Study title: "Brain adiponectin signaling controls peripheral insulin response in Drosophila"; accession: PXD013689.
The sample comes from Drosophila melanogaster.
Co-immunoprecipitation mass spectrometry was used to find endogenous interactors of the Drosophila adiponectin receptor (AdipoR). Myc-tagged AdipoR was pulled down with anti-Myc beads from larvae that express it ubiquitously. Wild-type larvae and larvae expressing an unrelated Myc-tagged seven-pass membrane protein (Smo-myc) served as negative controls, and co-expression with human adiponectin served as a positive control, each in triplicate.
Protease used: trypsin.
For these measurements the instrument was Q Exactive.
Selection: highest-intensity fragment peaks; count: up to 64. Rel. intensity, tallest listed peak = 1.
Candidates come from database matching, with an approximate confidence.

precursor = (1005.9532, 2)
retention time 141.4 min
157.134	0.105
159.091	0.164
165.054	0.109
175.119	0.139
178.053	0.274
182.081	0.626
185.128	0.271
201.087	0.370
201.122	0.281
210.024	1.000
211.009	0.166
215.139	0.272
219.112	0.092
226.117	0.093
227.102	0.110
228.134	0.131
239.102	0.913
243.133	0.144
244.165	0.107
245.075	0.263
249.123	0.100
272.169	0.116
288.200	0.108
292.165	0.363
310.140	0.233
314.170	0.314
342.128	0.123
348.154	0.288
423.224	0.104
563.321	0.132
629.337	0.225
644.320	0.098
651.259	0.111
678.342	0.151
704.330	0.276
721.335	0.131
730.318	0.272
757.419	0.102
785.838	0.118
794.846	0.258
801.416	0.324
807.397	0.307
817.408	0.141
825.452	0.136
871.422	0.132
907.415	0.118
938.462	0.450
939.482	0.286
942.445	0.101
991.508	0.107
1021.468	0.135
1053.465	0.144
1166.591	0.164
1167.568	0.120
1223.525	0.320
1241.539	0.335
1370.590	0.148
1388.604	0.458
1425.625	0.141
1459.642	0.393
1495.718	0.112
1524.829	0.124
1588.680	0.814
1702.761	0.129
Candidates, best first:
1) YKSLADEMDSTFAELAGY (99%)
Mods: none; Calculated mass: 2009.8928 Da; Error: -0.5 ppm; Intensity explained: 59%; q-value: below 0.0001; Measured neutral mass: 2009.892 Da
Ions assigned: internal LA-CO (157.134), y1 (182.081), internal LA (185.128), internal AE (201.087), internal SL (201.122), internal EL-CO (215.139), internal FA (219.112), y2 (239.102), internal EL (243.133), internal DE (245.075), internal TF (249.123), b2 (292.165), y3 (310.140), internal AEL (314.170), internal FAE (348.154), y4 (423.224), b5 (563.321), b6 (678.342), b13^2+ (730.318), b14-H2O^2+ (785.838), b14^2+ (794.846), b7 (807.397), y8 (871.422), b9 (1053.465), b11-H2O (1223.525), b11 (1241.539), b12-H2O (1370.590), b12 (1388.604), b13 (1459.642), b14 (1588.680)